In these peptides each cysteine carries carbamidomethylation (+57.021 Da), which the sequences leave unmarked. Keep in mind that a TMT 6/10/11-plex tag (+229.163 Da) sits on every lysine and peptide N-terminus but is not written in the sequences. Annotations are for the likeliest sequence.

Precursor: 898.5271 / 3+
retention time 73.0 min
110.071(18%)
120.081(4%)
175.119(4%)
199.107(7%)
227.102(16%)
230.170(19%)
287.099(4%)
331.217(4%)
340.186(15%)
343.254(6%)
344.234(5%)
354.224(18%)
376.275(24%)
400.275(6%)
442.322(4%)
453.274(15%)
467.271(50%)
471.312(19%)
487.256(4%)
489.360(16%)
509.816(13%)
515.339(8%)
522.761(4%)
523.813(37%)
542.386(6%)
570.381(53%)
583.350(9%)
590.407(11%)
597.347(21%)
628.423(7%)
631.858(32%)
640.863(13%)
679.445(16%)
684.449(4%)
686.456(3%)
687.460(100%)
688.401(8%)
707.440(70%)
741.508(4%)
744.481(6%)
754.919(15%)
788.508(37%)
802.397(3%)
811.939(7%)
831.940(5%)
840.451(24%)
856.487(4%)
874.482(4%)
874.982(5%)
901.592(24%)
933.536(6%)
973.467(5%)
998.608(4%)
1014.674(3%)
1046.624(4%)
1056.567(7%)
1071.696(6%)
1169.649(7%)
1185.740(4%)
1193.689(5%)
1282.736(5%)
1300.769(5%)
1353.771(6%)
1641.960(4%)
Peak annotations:
m/z 687.460: y4+
m/z 707.440: b5+
m/z 570.381: b4+
m/z 467.271: b7++
m/z 523.813: b8++
m/z 788.508: y5+
m/z 631.858: b10-H2O++
m/z 840.451: b14++
m/z 376.275: y1+
m/z 901.592: y6+
m/z 597.347: b9++
m/z 230.170: tag ion
m/z 471.312: b3+
m/z 354.224: b5++
m/z 110.071: immonium H
m/z 679.445: a5+
m/z 489.360: y2+
m/z 227.102: int. PE
m/z 340.186: int. PEL
m/z 754.919: b12++
m/z 640.863: b10++
m/z 590.407: y3+
m/z 688.401: b11-H2O++
m/z 199.107: int. TP
m/z 811.939: b13++
m/z 933.536: b7+
m/z 542.386: a4+
m/z 1071.696: y8+
m/z 400.275: b2+
m/z 344.234: y4++
m/z 1193.689: b9+
m/z 831.940: b14-NH3++
m/z 1300.769: y10+
m/z 120.081: immonium F
m/z 487.256: int. PELF
m/z 1046.624: b8+
m/z 287.099: int. DNG
m/z 1185.740: y9+
m/z 1014.674: y7+
Best match: GIAVHPELFSIDNGLLTPTLK
P(correct): 98%
Not ruled out: none
PTMs: only the fixed ones; Chemical formula: C119[13C]8H207N27[15N]2O34; Monoisotopic mass: 2692.5569 Da; Precursor mass error: +0.9 ppm; Matched intensity: 83%; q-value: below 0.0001; Protein match: Long-chain-fatty-acid--CoA ligase 1 (Acsl1, P41216); Position in protein: 656-676; Taxon: Mus musculus; Measured neutral mass: 2692.559 Da; Residues the ladder does not order: G1-I2, P6-E7

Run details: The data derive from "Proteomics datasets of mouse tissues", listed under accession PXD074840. The sample was taken from Mus musculus. Sample details: strain: C57BL/6N; sex: male and female mixed in TMT set. Peptides were generated by digestion with trypsin. Fragment spectra were generated by HCD and measured on Orbitrap Exploris 240.